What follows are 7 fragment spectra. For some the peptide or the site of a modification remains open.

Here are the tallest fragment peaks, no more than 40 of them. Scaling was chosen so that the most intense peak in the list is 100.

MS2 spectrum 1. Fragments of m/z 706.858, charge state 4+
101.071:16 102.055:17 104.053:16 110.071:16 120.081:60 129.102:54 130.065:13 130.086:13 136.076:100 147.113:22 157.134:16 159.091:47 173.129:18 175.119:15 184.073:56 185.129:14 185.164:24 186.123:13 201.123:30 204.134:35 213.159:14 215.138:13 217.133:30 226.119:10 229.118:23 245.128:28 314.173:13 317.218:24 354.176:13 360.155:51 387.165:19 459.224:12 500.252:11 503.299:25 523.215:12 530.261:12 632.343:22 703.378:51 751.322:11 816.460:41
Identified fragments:
m/z 136.08: Imm-Y
m/z 120.08: Imm-F
m/z 129.10: y(1)-18
m/z 360.16: int(PFD)
m/z 703.38: y(6)
m/z 159.09: Imm-W
m/z 816.46: y(7)
m/z 204.13: y(2)
m/z 201.12: a(2)
m/z 217.13: int(PF-28)
m/z 245.13: int(PF)
m/z 503.30: y(4)
m/z 317.22: y(3)
m/z 185.16: int(VL-28)
m/z 229.12: b(2)
m/z 147.11: y(1)
m/z 632.34: y(5)
m/z 387.17: int(AEW)
m/z 102.06: Imm-E
m/z 101.07: Imm-Q
m/z 157.13: int(LA-28)
m/z 104.05: Imm-M
m/z 213.16: int(VL)
m/z 185.13: int(LA)
m/z 354.18: int(PQQ)
m/z 130.09: y(1)-17
m/z 314.17: int(LAE)
m/z 186.12: y(2)-18
m/z 523.22: int(DYPF)
m/z 459.22: int(PFDV)
m/z 530.26: int(PFDVA)
m/z 751.32: b(6)
m/z 500.25: int(LAEW)
m/z 226.12: int(PQ)
Interpretation: LDYPFDVAFKPQQMDNVLAEWLGK
Match probability: 90%

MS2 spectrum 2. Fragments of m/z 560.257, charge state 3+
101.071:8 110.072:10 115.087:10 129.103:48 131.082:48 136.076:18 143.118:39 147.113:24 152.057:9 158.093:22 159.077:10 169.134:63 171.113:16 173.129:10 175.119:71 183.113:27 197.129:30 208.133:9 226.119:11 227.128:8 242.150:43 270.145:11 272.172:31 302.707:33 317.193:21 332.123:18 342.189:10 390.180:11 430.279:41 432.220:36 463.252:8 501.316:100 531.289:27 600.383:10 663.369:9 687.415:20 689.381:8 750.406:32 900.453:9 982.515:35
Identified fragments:
m/z 501.32: y(5)
m/z 175.12: y(1)
m/z 430.28: y(4)
m/z 158.09: y(1)-17
m/z 317.19: y(3)
m/z 687.42: y(7)
m/z 600.38: y(6)
m/z 101.07: Imm-Q
Interpretation: SKSQQS(+79.97)VS(+79.97)SVAIAAR
Match probability: 25%
Lower-ranked matches: SKS(+79.97)QQS(+79.97)VSSVAIAAR (prob. 20%); S(+79.97)KSQQSVS(+79.97)SVAIAAR (prob. 15%); S(+79.97)KSQQS(+79.97)VSSVAIAAR (prob. 15%)

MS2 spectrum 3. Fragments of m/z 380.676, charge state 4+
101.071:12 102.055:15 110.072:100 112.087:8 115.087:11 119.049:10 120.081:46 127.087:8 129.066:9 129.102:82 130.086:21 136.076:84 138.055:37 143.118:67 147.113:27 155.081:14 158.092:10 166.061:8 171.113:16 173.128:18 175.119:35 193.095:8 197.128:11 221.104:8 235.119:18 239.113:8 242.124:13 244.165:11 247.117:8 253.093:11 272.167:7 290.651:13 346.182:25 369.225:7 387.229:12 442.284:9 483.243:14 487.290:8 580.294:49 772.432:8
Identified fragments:
m/z 110.07: Imm-H
m/z 143.12: a(2)
m/z 580.29: y(6)
m/z 175.12: y(1)
m/z 346.18: y(4)
m/z 171.11: b(2)
m/z 483.24: y(5)
m/z 290.65: y(6)^2
m/z 242.12: y(5)^2
m/z 158.09: y(1)-17
m/z 112.09: Imm-R-17
Interpretation: GLAM(+15.99)NANDHPHGGGR
Match probability: 90%

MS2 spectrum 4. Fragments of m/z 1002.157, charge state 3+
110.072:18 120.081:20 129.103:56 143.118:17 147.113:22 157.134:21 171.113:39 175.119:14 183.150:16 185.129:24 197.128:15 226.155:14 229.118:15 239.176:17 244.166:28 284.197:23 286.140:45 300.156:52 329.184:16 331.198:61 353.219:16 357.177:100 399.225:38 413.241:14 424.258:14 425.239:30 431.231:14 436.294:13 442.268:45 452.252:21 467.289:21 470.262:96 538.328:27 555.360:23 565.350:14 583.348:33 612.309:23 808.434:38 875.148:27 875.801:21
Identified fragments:
m/z 357.18: int(GLDA)
m/z 470.26: b(5)
m/z 331.20: y(3)
m/z 129.10: y(1)-18
m/z 300.16: int(LDA)
m/z 442.27: a(5)
m/z 286.14: int(GLD)
m/z 171.11: b(2)
m/z 399.23: b(4)
m/z 808.43: y(8)
m/z 583.35: b(6)
m/z 244.17: y(2)
m/z 612.31: y(6)
m/z 284.20: b(3)
m/z 147.11: y(1)
m/z 452.25: b(5)-18
m/z 110.07: Imm-H
m/z 143.12: a(2)
m/z 226.16: y(2)-18
m/z 413.24: int(LDAI)
Interpretation: LGLDAILGQSSTAVSNTDGKTS(+79.97)PVGSHSPK
Match probability: 65%
Lower-ranked matches: LGLDAILGQSSTAVSNTDGKT(+79.97)SPVGSHSPK (prob. 10%); LGLDAILGQSSTAVS(+79.97)NTDGKTSPVGSHSPK (prob. 5%)

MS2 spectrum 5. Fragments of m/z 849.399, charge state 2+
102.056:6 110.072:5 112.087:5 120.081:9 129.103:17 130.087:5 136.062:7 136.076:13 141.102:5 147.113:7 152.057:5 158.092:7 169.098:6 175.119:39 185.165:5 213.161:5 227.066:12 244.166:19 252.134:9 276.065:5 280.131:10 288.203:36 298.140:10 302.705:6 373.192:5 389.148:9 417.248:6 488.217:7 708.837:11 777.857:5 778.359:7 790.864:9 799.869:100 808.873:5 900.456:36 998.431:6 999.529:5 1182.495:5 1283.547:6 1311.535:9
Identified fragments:
m/z 799.87: y(14)^2
m/z 175.12: y(1)
m/z 900.46: y(9)-98
m/z 389.15: int(LDC(+57.02))
m/z 790.86: y(14)-18^2
m/z 158.09: y(1)-17
m/z 488.22: b(4)
m/z 998.43: y(9)
m/z 373.19: int(C(+57.02)LV)
m/z 999.53: y(10)-98
m/z 112.09: Imm-R-17
m/z 213.16: b(2)
m/z 276.07: int(DC(+57.02))
m/z 185.17: a(2)
Interpretation: VLDC(+57.02)LVPSQS(+79.97)AATTR
Match probability: 35%
Lower-ranked matches: VLDC(+57.02)LVPS(+79.97)QSAATTR (prob. 30%); VLDC(+57.02)LVPSQSAAT(+79.97)TR (prob. 10%); VLDC(+57.02)LVPSQSAATT(+79.97)R (prob. 10%)

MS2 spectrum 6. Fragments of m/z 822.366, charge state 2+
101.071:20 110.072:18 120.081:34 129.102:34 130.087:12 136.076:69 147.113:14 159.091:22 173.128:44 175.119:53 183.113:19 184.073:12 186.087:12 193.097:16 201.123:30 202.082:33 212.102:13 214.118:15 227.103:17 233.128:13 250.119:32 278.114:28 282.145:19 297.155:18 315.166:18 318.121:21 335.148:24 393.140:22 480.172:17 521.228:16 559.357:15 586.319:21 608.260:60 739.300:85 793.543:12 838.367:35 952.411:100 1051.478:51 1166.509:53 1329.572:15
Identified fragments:
m/z 952.41: y(7)
m/z 739.30: y(5)
m/z 136.08: Imm-Y
m/z 608.26: y(4)
m/z 175.12: y(1)
m/z 1166.51: y(9)
m/z 1051.48: y(8)
m/z 173.13: a(2)
m/z 838.37: y(6)
m/z 202.08: int(SN)
m/z 250.12: int(NY-28)
m/z 201.12: b(2)
m/z 278.11: int(NY)
m/z 335.15: y(2)
m/z 393.14: int(NYD)
m/z 159.09: Imm-W
m/z 318.12: y(2)-17
m/z 183.11: b(2)-18
m/z 315.17: b(3)
m/z 297.16: b(3)-18
m/z 480.17: int(SNYD)
m/z 521.23: y(3)
m/z 214.12: int(VN)
m/z 1329.57: y(10)
m/z 184.07: int(SN-18)
Interpretation: ISNYDVNVMSWC(+57.02)R
Match probability: 99%

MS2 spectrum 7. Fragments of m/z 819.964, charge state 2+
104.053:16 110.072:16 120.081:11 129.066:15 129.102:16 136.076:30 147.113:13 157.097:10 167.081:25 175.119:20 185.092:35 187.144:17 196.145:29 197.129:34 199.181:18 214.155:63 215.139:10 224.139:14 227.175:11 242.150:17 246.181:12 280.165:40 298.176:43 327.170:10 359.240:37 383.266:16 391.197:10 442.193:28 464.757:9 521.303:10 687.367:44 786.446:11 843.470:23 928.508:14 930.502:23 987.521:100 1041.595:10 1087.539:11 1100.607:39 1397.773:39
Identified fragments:
m/z 987.52: y(11)
m/z 214.16: a(2)
m/z 298.18: int(IPS)
m/z 280.17: int(IPS-18)
m/z 1100.61: y(12)
m/z 1397.77: y(15)
m/z 359.24: y(3)
m/z 185.09: int(PS)
m/z 167.08: int(PS-18)
m/z 930.50: y(10)
m/z 843.47: y(9)
m/z 175.12: y(1)
m/z 199.18: int(LI-28)
m/z 242.15: b(2)
m/z 129.07: int(GA)
m/z 224.14: b(2)-18
m/z 786.45: y(8)
m/z 227.18: int(LI)
m/z 157.10: int(PS-28)
m/z 521.30: b(5)-18
Interpretation: QIPSLIGSGGAALDALR
Match probability: 99%

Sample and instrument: Source organism: Neurospora crassa. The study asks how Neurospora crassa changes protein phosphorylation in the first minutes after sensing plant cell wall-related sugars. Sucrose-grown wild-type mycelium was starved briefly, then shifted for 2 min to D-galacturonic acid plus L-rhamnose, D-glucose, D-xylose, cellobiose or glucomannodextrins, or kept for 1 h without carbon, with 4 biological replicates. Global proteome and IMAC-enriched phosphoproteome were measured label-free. The digest was prepared with trypsin. These spectra were measured on Q Exactive.